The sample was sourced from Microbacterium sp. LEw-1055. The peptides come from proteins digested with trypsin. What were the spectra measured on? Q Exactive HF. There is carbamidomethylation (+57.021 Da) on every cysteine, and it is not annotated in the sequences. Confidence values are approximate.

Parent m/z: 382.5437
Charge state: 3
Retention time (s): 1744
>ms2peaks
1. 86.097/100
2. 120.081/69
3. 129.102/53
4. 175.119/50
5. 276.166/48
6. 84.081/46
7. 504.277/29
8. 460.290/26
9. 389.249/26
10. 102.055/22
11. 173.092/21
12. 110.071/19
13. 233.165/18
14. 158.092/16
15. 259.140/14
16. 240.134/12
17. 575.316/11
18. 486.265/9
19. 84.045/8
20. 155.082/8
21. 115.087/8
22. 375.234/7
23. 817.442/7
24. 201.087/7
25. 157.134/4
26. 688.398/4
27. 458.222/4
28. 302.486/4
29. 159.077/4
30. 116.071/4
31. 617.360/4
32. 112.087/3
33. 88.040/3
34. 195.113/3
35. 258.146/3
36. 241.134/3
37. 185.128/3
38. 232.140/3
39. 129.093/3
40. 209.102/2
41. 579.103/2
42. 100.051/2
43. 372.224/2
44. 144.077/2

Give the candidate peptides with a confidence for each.
AEKELDALTR
Estimated confidence: very high

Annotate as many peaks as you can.
84.05 E-H2O immonium | 84.08 K-NH3 immonium | 86.10 L/I immonium | 88.04 D immonium | 102.06 E immonium | 112.09 R-NH3 immonium | 157.13 internal-AL-CO | 158.09 y1-NH3 | 173.09 a2 | 175.12 y1 | 185.13 internal-AL | 201.09 b2 | 240.13 internal-EK-H2O | 258.15 internal-EK | 259.14 y2-NH3 | 276.17 y2 | 372.22 y3-NH3 | 389.25 y3 | 458.22 b4 | 460.29 y4 | 575.32 y5 | 688.40 y6 | 817.44 y7

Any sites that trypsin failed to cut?
The missed-cleavage count is 1, with no cut after K3.

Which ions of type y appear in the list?
y1, y2, y3, y4, y5, y6 and y7.